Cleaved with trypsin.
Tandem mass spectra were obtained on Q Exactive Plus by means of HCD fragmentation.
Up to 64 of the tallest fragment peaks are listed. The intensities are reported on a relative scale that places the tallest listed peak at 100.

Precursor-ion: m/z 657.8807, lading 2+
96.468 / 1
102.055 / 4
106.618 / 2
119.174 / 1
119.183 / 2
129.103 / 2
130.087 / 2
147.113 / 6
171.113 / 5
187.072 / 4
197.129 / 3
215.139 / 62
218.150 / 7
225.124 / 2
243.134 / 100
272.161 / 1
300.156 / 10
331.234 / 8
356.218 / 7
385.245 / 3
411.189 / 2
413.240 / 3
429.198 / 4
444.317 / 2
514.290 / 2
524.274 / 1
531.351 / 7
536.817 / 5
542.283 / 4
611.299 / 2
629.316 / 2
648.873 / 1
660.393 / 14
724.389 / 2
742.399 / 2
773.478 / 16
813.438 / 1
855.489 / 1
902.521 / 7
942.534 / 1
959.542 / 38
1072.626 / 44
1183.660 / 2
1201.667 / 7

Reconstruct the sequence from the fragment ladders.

The precursor ion at m/z 657.8807 carries charge 2+, so its neutral mass is 1313.747 Da.

y fragments, read from the C-terminus, starting with one water and one proton (19.018):
y1 147.113: +128.095 = K
y2 218.150: +71.037 = A
y3 331.234: +113.084 = L/I
y4 444.317: +113.083 = L/I
y5 531.351: +87.034 = S
y6 660.393: +129.042 = E
y7 773.478: +113.085 = L/I
y8 902.521: +129.043 = E
y9 959.542: +57.021 = G
y10 1072.626: +113.084 = L/I
y11 1201.667: +129.041 = E
From the last y ion to the whole peptide (MH+): 113.09 = L/I

b ladder as read from the N-terminus, with a proton (1.007) as the base:
b2 243.134: +242.127 = a gap that could be E + L/I, or K + N
b3 356.218: +113.084 = L/I
b4 413.240: +57.022 = G
b5 542.283: +129.043 = E

Calculated mass 1313.744 Da; matched peptide IELGEIESILAK. Note that the steps do not separate L from I.

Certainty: secure, 99%
Fragment matches: 102.055 = imm E, 129.103 = y1-H2O, 130.087 = y1-NH3, 147.113 = y1, 171.113 = int. LG, 187.072 = int. GE, 215.139 = a2, 218.150 = y2, 225.124 = b2-H2O, 243.134 = b2, 300.156 = int. ELG, 331.234 = y3, 356.218 = b3, 385.245 = a4, 413.240 = b4, 429.198 = int. ELGE, 444.317 = y4, 514.290 = a5, 524.274 = b5-H2O, 531.351 = y5, 536.817 = y10++, 542.283 = b5, 648.873 = precursor-H2O++, 660.393 = y6, 773.478 = y7, 902.521 = y8, 959.542 = y9, 1072.626 = y10, 1183.660 = y11-H2O, 1201.667 = y11